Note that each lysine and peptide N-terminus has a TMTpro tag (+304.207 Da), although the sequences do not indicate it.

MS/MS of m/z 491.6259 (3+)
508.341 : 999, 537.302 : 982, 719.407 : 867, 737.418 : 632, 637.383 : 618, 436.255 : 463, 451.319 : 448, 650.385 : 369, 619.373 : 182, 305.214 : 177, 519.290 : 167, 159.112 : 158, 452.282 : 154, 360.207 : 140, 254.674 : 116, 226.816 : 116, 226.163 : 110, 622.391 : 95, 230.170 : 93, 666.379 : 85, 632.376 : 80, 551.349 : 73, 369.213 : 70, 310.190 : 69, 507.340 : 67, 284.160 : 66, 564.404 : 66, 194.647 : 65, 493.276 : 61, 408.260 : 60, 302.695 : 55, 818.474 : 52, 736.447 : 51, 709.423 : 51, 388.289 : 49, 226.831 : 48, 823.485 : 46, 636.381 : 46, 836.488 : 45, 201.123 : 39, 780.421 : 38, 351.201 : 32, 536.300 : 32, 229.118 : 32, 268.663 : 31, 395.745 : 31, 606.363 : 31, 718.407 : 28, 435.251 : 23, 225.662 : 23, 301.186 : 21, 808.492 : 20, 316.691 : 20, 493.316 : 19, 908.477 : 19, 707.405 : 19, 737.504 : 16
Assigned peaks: 451.319 [y1]; 226.163 [y1++]; 508.341 [y2]; 254.674 [y2++]; 637.383 [y3]; 736.447 [y4]; 823.485 [y5]; 436.255 [b1]; 537.302 [b2]; 650.385 [b3]; 737.418 [b4]; 836.488 [b5]; 619.373 [y3-H2O]; 310.190 [y3-H2O++]; 519.290 [b2-H2O]; 632.376 [b3-H2O]; 719.407 [b4-H2O]; 818.474 [b5-H2O]; 408.260 [a1]; 622.391 [a3]; 709.423 [a4]; 808.492 [a5]; 201.123 [internal-IS]; 229.118 [internal-VE]; 305.214 [intact tag]
Proposed peptides:
1) MTISVEGK | 99%
Molecular formula: C52[13C]14H115N11[15N]4O19S | Calculated mass: 1471.8565 Da | Explained intensity: 79% | Cleavages seen: 7 of 7 | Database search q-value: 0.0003

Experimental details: The digest was prepared with trypsin. The measurements were made on Orbitrap Fusion Lumos.